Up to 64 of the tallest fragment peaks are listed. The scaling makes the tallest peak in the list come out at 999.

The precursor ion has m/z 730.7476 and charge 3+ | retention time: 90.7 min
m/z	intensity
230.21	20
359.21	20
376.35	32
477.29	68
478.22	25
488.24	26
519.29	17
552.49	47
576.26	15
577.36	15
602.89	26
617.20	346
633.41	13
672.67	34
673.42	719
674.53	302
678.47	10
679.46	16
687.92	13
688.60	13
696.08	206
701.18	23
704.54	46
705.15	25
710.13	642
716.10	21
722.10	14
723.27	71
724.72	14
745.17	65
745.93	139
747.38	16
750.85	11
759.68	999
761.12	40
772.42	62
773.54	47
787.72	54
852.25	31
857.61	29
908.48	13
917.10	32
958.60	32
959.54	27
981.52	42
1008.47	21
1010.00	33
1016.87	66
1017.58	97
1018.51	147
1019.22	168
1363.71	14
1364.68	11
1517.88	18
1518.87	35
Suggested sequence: (tmt)-Q(deam)EEEK(tmt)EWVPVTK(tmt) (95%)
Modifications: a TMT 6/10/11-plex tag on the N-terminus, deamidation on Q1, a TMT 6/10/11-plex tag on K5 and a TMT 6/10/11-plex tag on K12
Formula: C91[13C]12H163N18[15N]3O30
Monoisotopic mass: 2189.2188 Da
Precursor error: +1.0 ppm
Share of listed intensity explained: 66%
Bond coverage: 8 of 11
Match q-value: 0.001
Protein match: Small ribosomal subunit protein uS5 (PAPYR_3438, A0ABQ9YN29)
Neutral mass: 2189.221 Da
Fragment matches:
376.35,y1
477.29,y2
478.22,y2 isotope
488.24,b2
552.49,b5++
617.20,b3
673.42,y4
674.53,y4 isotope
710.13,b7++
759.68,b8++
772.42,y5
787.72,y9++
857.61,b10++
958.60,y6

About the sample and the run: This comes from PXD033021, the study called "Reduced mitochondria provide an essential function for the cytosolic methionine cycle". Taxonomy: Paratrimastix pyriformis. Sample conditions: material: cells; tmt channels: differential centrifugation subcellular fractions (LOPIT). Digest: trypsin. Mass spectrometer Orbitrap Fusion, fragmentation CID. Fragments were measured at unit resolution, so match them within 0.5 m/z.